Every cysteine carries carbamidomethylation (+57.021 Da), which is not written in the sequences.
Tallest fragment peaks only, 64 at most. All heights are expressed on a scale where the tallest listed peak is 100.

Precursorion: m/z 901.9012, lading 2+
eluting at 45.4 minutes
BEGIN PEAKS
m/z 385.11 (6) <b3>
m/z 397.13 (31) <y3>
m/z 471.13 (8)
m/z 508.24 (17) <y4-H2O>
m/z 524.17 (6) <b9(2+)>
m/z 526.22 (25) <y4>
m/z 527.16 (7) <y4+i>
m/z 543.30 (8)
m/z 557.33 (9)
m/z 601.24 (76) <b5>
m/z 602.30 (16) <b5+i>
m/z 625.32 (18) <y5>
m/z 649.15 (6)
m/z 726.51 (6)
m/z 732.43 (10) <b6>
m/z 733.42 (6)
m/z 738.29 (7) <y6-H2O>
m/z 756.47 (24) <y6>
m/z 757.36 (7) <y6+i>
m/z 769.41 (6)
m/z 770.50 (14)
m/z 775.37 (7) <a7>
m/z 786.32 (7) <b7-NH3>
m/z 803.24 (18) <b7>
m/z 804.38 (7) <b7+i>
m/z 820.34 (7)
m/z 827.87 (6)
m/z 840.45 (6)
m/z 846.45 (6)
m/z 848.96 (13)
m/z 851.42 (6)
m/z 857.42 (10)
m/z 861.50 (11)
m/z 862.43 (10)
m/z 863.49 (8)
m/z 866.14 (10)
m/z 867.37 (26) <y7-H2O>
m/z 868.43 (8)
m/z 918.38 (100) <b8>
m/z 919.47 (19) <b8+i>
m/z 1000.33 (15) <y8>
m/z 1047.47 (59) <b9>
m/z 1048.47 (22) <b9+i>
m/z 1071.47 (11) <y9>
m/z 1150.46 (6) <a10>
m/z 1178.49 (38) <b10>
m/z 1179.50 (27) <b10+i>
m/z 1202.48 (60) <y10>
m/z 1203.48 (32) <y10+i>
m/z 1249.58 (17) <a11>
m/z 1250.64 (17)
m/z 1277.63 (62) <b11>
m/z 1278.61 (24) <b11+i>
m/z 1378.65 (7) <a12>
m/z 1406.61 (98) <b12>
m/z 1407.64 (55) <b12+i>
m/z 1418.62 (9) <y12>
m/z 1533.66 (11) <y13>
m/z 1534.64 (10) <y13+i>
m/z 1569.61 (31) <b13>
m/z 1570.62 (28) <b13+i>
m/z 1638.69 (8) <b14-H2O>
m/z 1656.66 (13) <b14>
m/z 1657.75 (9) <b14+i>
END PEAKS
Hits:
1) IRDTDMADEMVQ[Deamidated]YSK | very strong, 99%
Modified residues: deamidation on Q12; Elemental formula: C74H119N19O29S2; Calculated mass: 1801.7863 Da; Matched intensity: 86%; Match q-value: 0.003; Precursor neutral mass: 1801.788 Da; Residues the ladder does not order: I1-R2, T4-D5

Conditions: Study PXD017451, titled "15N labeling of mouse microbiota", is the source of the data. The study follows the in vivo turnover of gut microbiota proteins in mice by feeding a 15N-labelled diet and collecting stool over 10 time points. Heavy-labelled samples were mixed 1:1 with an unlabelled day 0 reference and analysed by metaproteomics with protein stable isotope probing. Sample details: organism: Mus musculus gut microbiota; material: stool; treatment: 15N-labelled diet; mixture: labelled sample plus unlabelled day 0 reference. The digest was prepared with trypsin. Instrument and fragmentation method: LTQ Orbitrap Elite, CID. Fragments were measured at unit resolution, so match them within 0.5 m/z.